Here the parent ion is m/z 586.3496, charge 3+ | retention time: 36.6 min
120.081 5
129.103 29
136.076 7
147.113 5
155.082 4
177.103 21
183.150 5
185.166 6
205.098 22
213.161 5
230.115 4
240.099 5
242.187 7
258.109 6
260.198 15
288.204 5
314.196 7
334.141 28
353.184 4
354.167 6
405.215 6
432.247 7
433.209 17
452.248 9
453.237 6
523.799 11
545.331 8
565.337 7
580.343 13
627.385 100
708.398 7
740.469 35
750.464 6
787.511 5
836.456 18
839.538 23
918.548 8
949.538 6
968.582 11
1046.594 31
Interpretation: QEIVIKPLGAYLGDLK, 0.99
Formula: C82H137N19O23; Share of listed intensity explained: 42%; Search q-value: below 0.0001; Protein: Chemotaxis protein CheA (cheA-3, Q72AC5); Species: Nitratidesulfovibrio vulgaris
Fragment assignments:
147.113 → y1 +K
260.198 → y2 +L
432.247 → y4 +GD
545.331 → y5 +L
708.398 → y6 +Y
836.456 → y8 +GA
949.538 → y9 +L
1046.594 → y10 +P
523.799 → y10(2+)
750.464 → y14(2+)
258.109 → b2 +QE
129.103 → y1-H2O
242.187 → y2-H2O
240.099 → b2-H2O
353.184 → b3-H2O
354.167 → b3-NH3
452.248 → b4-H2O
453.237 → b4-NH3
565.337 → b5-H2O
230.115 → a2
580.343 → precursor-H2O(3+)
405.215 → int. LGAY
136.076 → Y immonium
Further peaks fit a co-eluting peptide: GFEVIPIEIR, charge 2, m/z 586.84; its peaks: b2 205.098, y2 288.204, b3 334.141, b4 433.209, y5 627.385, y6 740.469, y7 839.538, y8 968.582

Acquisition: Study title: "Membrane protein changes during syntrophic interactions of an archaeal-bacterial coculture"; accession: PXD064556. Species in the dataset: Nitratidesulfovibrio vulgaris str. Hildenborough and Methanococcus maripaludis S2. Experimental condition: material: whole cells; medium: CCMA medium, anaerobic, 37 °C; time: stationary phase. Enzyme: trypsin. For these measurements the instrument was Orbitrap Exploris 480 and fragmentation was done by HCD.